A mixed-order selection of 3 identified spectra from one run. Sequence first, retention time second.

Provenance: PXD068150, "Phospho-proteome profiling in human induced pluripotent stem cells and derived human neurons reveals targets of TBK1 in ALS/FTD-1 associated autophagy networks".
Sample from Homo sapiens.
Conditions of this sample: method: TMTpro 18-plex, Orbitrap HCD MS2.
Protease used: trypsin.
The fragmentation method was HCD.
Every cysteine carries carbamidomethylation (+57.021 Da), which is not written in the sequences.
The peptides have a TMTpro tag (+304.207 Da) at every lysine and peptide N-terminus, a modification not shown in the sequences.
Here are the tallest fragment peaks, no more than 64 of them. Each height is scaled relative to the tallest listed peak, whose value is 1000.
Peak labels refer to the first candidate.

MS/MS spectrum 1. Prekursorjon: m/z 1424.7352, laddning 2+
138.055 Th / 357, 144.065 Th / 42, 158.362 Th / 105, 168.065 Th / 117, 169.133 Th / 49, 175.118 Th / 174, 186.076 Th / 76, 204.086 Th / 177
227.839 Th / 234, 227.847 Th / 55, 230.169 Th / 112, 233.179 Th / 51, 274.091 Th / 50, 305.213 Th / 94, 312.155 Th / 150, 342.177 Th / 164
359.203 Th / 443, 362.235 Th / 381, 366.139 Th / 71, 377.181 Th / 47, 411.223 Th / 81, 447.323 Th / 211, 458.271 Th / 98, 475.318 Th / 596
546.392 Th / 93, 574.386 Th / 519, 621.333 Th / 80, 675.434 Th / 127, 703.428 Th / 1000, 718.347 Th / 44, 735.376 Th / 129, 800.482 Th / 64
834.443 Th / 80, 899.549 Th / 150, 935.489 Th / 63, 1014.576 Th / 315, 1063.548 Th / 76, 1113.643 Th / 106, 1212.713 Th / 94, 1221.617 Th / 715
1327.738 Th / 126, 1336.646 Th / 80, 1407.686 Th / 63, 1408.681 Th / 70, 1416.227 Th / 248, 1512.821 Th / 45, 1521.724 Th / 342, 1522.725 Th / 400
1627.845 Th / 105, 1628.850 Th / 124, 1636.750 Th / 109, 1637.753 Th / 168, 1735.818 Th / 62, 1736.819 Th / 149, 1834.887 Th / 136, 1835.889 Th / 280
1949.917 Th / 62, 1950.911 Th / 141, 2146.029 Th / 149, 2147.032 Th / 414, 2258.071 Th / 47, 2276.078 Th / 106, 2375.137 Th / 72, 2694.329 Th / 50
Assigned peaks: y1 175.118; whole tag 305.213; internal-PVD 312.155; y3-17 342.177; y3 359.203; b1 362.235; internal-VNY 377.181; internal-PVDV 411.223; a2 447.323; y4 458.271; b2 475.318; a3 546.392; b3 574.386; y5 621.333; a4 675.434; b4 703.428; y6-17 718.347; y6 735.376; b5 800.482; y7 834.443; b6 899.549; y8 935.489; b7 1014.576; y9 1063.548; b8 1113.643; b9 1212.713; y11 1221.617; b10 1327.738; y12 1336.646; y13 1407.686; y13 13C 1408.681; parent-17^2 1416.227; b12 1512.821; y14 1521.724; y14 13C 1522.725; b13 1627.845; b13 13C 1628.850; y15 1636.750; y15 13C 1637.753; y16 1735.818; y17 1834.887; y17 13C 1835.889; y18 1949.917; y18 13C 1950.911; y20 2146.029
Suggested sequence: GLVEPVDVVDNADGTQTVNYVPSR [0.99]
Recorded at 172.7 min

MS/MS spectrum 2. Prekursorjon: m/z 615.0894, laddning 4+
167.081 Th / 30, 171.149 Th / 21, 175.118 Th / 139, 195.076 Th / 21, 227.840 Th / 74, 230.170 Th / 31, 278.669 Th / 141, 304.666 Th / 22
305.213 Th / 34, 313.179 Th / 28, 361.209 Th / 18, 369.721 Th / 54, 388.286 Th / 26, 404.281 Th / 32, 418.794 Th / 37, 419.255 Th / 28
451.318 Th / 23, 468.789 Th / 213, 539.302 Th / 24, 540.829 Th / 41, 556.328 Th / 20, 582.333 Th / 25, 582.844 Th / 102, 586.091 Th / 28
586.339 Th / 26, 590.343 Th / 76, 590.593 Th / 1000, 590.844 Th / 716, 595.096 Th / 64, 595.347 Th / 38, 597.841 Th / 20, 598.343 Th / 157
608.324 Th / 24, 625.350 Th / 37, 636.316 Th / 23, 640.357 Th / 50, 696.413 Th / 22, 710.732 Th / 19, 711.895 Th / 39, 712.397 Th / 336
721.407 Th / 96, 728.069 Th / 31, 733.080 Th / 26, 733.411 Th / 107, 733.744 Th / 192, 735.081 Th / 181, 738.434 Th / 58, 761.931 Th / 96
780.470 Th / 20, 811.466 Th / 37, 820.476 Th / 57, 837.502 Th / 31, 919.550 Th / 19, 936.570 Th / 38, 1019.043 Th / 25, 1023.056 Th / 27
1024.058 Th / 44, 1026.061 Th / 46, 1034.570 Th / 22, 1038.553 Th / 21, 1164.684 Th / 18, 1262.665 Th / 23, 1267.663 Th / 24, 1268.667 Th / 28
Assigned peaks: y1 175.118; y4^2 278.669; whole tag 305.213; y5-98^2 313.179; y6-98^2 369.721; b1 404.281; b2^2 418.794; y7-98^2 419.255; y8-98^2 468.789; y4-17 539.302; b4^2 540.829; y4 556.328; y10-98^2 582.844; parent-98^4 590.593; parent-98^4 13C 590.844; b5^2 598.343; y5-98 625.350; y11-98^2 640.357; b7^2 712.397; y6-98 738.434; b8^2 761.931; b9^2 811.466; y7-98 837.502; y8-98 936.570; y10-98 1164.684; y10 1262.665
Suggested sequence: VKEDDLDVVLS(+79.97)PQRR [0.99]
Recorded at 140.6 min

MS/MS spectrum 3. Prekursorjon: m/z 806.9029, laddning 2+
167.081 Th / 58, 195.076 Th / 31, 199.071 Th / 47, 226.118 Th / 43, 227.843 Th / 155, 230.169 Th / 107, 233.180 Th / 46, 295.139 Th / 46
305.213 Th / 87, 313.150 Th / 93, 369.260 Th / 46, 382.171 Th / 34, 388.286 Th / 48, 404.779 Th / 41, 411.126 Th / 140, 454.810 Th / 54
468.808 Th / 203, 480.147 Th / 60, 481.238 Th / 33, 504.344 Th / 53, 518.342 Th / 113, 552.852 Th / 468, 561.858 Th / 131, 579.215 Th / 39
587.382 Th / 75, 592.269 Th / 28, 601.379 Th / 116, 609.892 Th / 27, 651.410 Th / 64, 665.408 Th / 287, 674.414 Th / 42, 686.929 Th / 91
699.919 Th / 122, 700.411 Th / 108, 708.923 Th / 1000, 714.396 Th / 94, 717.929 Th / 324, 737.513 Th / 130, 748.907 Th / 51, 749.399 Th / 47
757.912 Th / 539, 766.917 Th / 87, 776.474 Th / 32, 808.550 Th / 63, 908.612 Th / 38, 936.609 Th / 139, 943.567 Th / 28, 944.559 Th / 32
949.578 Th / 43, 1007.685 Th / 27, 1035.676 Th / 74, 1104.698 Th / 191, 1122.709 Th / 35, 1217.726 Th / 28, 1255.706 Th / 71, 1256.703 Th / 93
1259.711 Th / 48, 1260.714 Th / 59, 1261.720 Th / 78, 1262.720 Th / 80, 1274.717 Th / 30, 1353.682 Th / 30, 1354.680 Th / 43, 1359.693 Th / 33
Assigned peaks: whole tag 305.213; y3-98 313.150; y3 411.126; y4-98 480.147; b4^2 518.342; b5-98^2 552.852; y5-98 579.215; b6-98^2 601.379; b7-98^2 665.408; b7^2 714.396; b1 737.513; parent-98^2 757.912; b2 808.550; a3 908.612; b3 936.609; a4 1007.685; b4 1035.676; b5-98 1104.698
Suggested sequence: KAQVS(+79.97)PQS(+79.97) [0.99]
Recorded at 118.5 min